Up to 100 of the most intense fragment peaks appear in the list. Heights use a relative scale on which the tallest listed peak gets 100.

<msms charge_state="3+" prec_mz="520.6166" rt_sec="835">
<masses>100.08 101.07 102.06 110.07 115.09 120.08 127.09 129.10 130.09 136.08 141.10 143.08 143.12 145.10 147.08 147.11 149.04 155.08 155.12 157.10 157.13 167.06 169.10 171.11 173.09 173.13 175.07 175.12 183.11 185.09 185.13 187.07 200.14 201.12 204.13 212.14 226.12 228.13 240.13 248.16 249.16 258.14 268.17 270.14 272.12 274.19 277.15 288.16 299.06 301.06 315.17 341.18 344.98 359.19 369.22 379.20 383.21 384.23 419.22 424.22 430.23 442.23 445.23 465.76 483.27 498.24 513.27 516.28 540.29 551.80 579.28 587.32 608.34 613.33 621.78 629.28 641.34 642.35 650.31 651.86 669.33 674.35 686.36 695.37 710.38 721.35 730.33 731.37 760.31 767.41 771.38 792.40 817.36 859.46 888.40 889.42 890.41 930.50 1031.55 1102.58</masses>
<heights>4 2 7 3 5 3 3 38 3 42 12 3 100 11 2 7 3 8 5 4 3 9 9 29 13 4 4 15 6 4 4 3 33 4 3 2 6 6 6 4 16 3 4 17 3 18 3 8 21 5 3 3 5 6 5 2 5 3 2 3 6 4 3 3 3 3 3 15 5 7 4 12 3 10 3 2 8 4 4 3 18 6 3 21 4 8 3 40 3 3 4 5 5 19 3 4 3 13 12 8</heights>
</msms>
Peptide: AVSSLATAKGSPSEVR - confident, 99%
PTMs: none
Elemental formula: C65H114N20O24
Mass error: -2.2 ppm
Intensity explained: 44%
Protein: Serine/threonine-protein kinase DCLK1 (DCLK1, O15075)
Protein positions: 162-177
Fragment annotation: y1 (175.12); y2 (274.19); y5 (587.32); y6 (674.35); y7 (731.37); y8 (859.46); y8 2+ (430.23); y9 (930.50); y9 2+ (465.76); y10 (1031.55); y10 2+ (516.28); y11 (1102.58); y11 2+ (551.80); y12 2+ (608.34); y13 2+ (651.86); y14 2+ (695.37); b2 (171.11); b3 (258.14); y14-H2O 2+ (686.36); b3-H2O (240.13); a2 (143.12); internal SSL-H2O (270.14); internal SPS (272.12); internal SSL (288.16); internal SSLA (359.19); Imm-E (102.06)

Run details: organism=Homo sapiens. Sample conditions: run type: fraction series; material: post-mortem brain tissue; clinical group: dementia; fraction: ERLIC fraction 05. Digestion protease: trypsin. The data were collected using HCD fragmentation.